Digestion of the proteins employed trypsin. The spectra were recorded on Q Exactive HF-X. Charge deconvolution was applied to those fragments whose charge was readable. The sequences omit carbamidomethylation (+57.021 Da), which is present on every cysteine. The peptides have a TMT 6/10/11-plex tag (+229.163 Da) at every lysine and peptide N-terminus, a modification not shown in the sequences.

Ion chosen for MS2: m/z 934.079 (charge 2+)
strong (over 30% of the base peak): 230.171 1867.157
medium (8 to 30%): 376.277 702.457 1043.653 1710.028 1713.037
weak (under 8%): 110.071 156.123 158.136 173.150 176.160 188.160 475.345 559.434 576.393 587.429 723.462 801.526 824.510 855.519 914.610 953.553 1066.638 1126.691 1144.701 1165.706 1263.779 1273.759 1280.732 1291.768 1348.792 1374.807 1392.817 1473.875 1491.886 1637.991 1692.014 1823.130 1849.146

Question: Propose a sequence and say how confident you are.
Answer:
1. KDVLETFTVK	99%

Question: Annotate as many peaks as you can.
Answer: {"376.28": "y1", "475.35": "y2", "576.39": "y3", "723.46": "y4", "824.51": "y5", "953.55": "y6", "1066.64": "y7", "1165.71": "y8", "1280.73": "y9", "587.43": "b1", "702.46": "b2", "801.53": "b3", "914.61": "b4", "1043.65": "b5", "1144.70": "b6", "1291.77": "b7", "1392.82": "b8", "1491.89": "b9", "1126.69": "b6-H2O", "1273.76": "b7-H2O", "1374.81": "b8-H2O", "1473.88": "b9-H2O", "559.43": "a1", "1263.78": "a7", "1867.16": "parent", "230.17": "tag ion"}

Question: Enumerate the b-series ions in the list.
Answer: b1, b2, b3, b4, b5, b6, b7, b8 and b9.

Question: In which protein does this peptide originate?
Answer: CD9 antigen (CD9, P21926), residues 170 to 179.

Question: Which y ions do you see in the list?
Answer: y1, y2, y3, y4, y5, y6, y7, y8 and y9.